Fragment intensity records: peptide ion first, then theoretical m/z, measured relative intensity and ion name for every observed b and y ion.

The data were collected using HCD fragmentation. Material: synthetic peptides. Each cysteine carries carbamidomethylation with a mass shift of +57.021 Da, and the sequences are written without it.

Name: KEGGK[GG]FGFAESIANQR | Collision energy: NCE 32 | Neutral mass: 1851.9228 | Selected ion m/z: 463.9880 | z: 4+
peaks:
(175.1190, 7) = y1;
(244.6324, 3) = y4++;
(258.1448, 1) = b2;
(303.1775, 8) = y2;
(372.1878, 2) = b4;
(381.2007, 1) = b6++;
(409.7114, 1) = b7++;
(417.2205, 43) = y3;
(483.2456, 3) = b8++;
(488.2576, 100) = y4;
(518.7642, 5) = b9++;
(583.2855, 4) = b10++;
(601.3416, 8) = y5;
(614.3256, 4) = b5;
(626.8015, 6) = b11++;
(688.3737, 10) = y6;
(761.3940, 4) = b6;
(817.4163, 2) = y7;
(818.4155, 4) = b7;
(888.4534, 1) = y8;
(965.4839, 5) = b8;
(1036.5210, 3) = b9;
(1165.5636, 1) = b10;
(1252.5957, 1) = b11

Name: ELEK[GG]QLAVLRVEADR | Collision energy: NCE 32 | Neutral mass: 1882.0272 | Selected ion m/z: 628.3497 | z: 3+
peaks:
(175.1190, 19) = y1;
(243.1339, 7) = b2;
(361.1830, 6) = y3;
(373.2012, 4) = y6++;
(429.7432, 10) = y7++;
(479.2774, 16) = y8++;
(490.2256, 2) = y4;
(514.7960, 42) = y9++;
(571.3380, 62) = y10++;
(589.2940, 5) = y5;
(635.3673, 100) = y11++;
(756.4363, 47) = y12++;
(820.9576, 54) = y13++;
(855.4570, 1) = b6;
(877.4996, 2) = y14++

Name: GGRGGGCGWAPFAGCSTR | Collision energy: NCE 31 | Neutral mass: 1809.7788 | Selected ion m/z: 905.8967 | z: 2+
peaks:
(175.1190, 38) = y1;
(271.1513, 20) = b3;
(276.1666, 7) = y2;
(363.1987, 8) = y3;
(442.2157, 5) = b6;
(523.2293, 8) = y4;
(580.2508, 11) = y5;
(651.2879, 16) = y6;
(659.2678, 5) = b8;
(798.3563, 6) = y7;
(845.3471, 14) = b9;
(848.8752, 10) = y16++;
(895.4091, 100) = y8;
(916.3842, 52) = b10;
(966.4462, 37) = y9;
(1152.5255, 14) = y10;
(1160.5054, 10) = b12;
(1209.5470, 17) = y11;
(1231.5425, 16) = b13;
(1288.5640, 7) = b14;
(1369.5776, 6) = y12;
(1426.5991, 6) = y13;
(1483.6205, 6) = y14;
(1540.6420, 20) = y15;
(1636.6743, 8) = b17

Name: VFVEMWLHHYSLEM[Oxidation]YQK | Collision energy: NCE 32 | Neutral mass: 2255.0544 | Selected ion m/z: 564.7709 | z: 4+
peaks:
(147.1128, 19) = y1;
(159.0899, 30) = W immonium;
(247.1441, 100) = b2;
(275.1714, 14) = y2;
(346.2125, 7) = b3;
(414.2020, 2) = y6++;
(438.2347, 25) = y3;
(475.2551, 8) = b4;
(585.2701, 33) = y4;
(594.6094, 3) = y13+++;
(607.7792, 28) = y9++;
(637.6237, 7) = y14+++;
(670.6465, 16) = y15+++;
(676.3086, 48) = y10++;
(714.3127, 28) = y5;
(715.3397, 19) = b11++;
(719.6693, 7) = y16+++;
(732.8506, 35) = y11++;
(771.8818, 3) = b12++;
(825.8903, 49) = y12++;
(827.3968, 18) = y6;
(836.4030, 7) = b13++;
(891.4105, 72) = y13++;
(909.9207, 3) = b14++;
(914.4288, 29) = y7;
(955.9318, 79) = y14++;
(1005.4661, 9) = y15++;
(1077.4921, 23) = y8;
(1214.5510, 26) = y9;
(1351.6100, 3) = y10

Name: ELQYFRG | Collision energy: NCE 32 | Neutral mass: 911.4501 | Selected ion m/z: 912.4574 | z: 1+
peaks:
(243.1339, 9) = b2;
(371.1925, 100) = b3;
(379.2088, 8) = y3;
(534.2559, 28) = b4;
(542.2722, 17) = y4;
(670.3307, 11) = y5;
(681.3243, 12) = b5;
(783.4148, 73) = y6;
(837.4254, 33) = b6

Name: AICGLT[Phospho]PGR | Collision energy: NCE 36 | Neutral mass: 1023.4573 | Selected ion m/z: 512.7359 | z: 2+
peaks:
(175.1190, 21) = y1;
(185.1284, 15) = b2;
(232.1404, 3) = y2;
(329.1932, 100) = y3;
(345.1591, 3) = b3;
(402.1806, 3) = b4;
(420.6753, 8) = y7++;
(510.2072, 3) = y4;
(623.2913, 3) = y5;
(680.3127, 14) = y6;
(840.3434, 9) = y7

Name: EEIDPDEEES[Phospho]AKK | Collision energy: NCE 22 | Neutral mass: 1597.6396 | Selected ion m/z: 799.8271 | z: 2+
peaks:
(147.1128, 6) = y1;
(259.0925, 36) = b2;
(275.2078, 6) = y2;
(372.1765, 15) = b3;
(487.2035, 54) = b4;
(556.7290, 45) = y9++;
(614.2425, 25) = y10++;
(670.7845, 27) = y11++;
(699.2832, 7) = b6;
(771.3284, 9) = y6;
(900.3710, 7) = y7;
(1086.4110, 6) = b9;
(1112.4507, 100) = y9;
(1227.4777, 29) = y10;
(1340.5618, 10) = y11

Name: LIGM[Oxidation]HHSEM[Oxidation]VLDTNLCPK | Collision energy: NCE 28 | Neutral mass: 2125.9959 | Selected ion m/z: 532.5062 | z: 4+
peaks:
(147.1128, 12) = y1;
(227.1754, 9) = b2;
(244.1656, 31) = y2;
(259.1438, 1) = y4++;
(356.8249, 6) = b9+++;
(366.6891, 2) = y6++;
(404.1962, 30) = y3;
(461.2160, 11) = b8++;
(517.2803, 29) = y4;
(534.7337, 100) = b9++;
(584.2679, 83) = b10++;
(628.6198, 5) = b16+++;
(631.3232, 24) = y5;
(640.8099, 11) = b11++;
(698.3234, 34) = b12++;
(732.3709, 17) = y6;
(748.8472, 5) = b13++;
(805.8687, 2) = b14++;
(847.3978, 31) = y7

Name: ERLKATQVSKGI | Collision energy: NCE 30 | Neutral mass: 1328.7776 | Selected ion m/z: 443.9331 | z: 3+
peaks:
(132.1019, 100) = y1;
(189.1234, 67) = y2;
(286.1510, 13) = b2;
(299.6872, 40) = b5++;
(317.2183, 33) = y3;
(350.2110, 33) = b6++;
(366.7162, 7) = y7++;
(399.2350, 60) = b3;
(404.2504, 67) = y4;
(414.2403, 20) = b7++;
(463.7745, 20) = b8++;
(503.3188, 80) = y5;
(507.2906, 27) = b9++;
(527.3300, 67) = b4;
(571.3380, 47) = b10++;
(598.3671, 33) = b5;
(599.8488, 67) = b11++;
(631.3774, 33) = y6;
(732.4250, 13) = y7;
(827.4734, 13) = b7;
(926.5418, 7) = b8